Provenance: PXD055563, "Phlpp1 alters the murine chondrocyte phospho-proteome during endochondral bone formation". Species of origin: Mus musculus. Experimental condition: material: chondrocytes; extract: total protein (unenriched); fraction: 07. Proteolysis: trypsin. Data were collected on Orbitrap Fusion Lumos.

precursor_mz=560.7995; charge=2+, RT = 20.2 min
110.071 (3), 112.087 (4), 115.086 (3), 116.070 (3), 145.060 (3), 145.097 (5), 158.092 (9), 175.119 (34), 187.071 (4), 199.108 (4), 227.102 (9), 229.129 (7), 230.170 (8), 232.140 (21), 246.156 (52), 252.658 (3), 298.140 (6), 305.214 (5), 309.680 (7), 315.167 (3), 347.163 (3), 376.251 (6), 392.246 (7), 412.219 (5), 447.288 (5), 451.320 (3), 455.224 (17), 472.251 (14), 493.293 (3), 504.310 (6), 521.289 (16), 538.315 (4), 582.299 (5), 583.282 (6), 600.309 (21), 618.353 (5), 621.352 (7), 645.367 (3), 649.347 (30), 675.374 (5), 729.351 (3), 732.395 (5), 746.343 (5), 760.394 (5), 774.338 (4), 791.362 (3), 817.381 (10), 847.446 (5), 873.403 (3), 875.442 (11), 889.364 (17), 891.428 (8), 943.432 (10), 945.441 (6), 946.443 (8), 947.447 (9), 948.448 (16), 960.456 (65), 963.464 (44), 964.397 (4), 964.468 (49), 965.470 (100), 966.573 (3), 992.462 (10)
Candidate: (tmtpro)-SEQPEAR - 99%
Modified residues: a TMTpro tag on the N-terminus | Matched intensity: 34% | Backbone bonds with an ion: 5 of 6 | Neutral mass: 1119.584 Da | Order not fixed by the main ion series: P4-E5
Peak labels: y1 at 175.12, y2 at 246.16, y4 at 472.25, y5 at 600.31, y6 at 729.35, b1 at 392.25, b2 at 521.29, b3 at 649.35, b5 at 875.44, y1-NH3 at 158.09, y2-NH3 at 229.13, y4-NH3 at 455.22, y5-H2O at 582.30, y5-NH3 at 583.28, a2 at 493.29, a3 at 621.35, a5 at 847.45, int. PEA at 298.14, imm. R-NH3 at 112.09, tag ion at 305.21